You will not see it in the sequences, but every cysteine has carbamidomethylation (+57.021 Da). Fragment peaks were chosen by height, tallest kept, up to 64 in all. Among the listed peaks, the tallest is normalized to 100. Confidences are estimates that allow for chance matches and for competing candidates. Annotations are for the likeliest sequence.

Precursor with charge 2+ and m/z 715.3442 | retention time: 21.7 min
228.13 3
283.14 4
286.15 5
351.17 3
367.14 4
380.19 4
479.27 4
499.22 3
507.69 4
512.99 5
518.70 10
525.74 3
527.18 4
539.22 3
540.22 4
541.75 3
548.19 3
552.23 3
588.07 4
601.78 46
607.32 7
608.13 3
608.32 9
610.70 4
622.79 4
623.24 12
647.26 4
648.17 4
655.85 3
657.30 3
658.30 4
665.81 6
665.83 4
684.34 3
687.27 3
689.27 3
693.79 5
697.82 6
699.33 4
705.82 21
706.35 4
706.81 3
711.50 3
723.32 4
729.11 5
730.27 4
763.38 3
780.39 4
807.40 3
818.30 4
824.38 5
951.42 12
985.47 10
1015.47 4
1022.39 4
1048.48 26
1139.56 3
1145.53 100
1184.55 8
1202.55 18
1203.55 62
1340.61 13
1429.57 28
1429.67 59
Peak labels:
623.24,y5
951.42,y9
1048.48,y10 +P
1145.53,y11 +P
1202.55,y12 +G
601.78,y12²⁺
665.81,y13²⁺ +Q
228.13,b2 +VQ
479.27,b5 +GPP
607.32,b7 +GA
1184.55,y12-H2O
657.30,y13-NH3²⁺
706.35,precursor-H2O²⁺
380.19,internal QGPP
Likeliest peptide: VQGPPGATVADM[+15.9949]DR
Est. probability: 99%
Other possibilities: nothing close
Chemical formula: C58H96N18O22S | Precursor error: +5.0 ppm | Matched intensity: 41% | Bond coverage: 7 of 13 | Source protein: Cation/multidrug efflux pump AcrB (acrB, A0A0H3CCS3) | Position in protein: 567-580 | Taxon: Caulobacter vibrioides | Precursor neutral mass: 1428.674 Da | Order not fixed by the main ion series: G6-A7, T8-V9, A10-R14

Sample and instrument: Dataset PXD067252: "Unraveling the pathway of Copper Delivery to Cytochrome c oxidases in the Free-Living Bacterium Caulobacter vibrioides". Sample: Caulobacter vibrioides NA1000. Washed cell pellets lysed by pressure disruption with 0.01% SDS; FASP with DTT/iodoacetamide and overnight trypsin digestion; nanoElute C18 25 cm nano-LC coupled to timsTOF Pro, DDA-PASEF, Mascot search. Recorded for this sample: strain: NA1000; material: whole cells. Digestion of the proteins employed trypsin. The mass spectrometer was timsTOF Pro.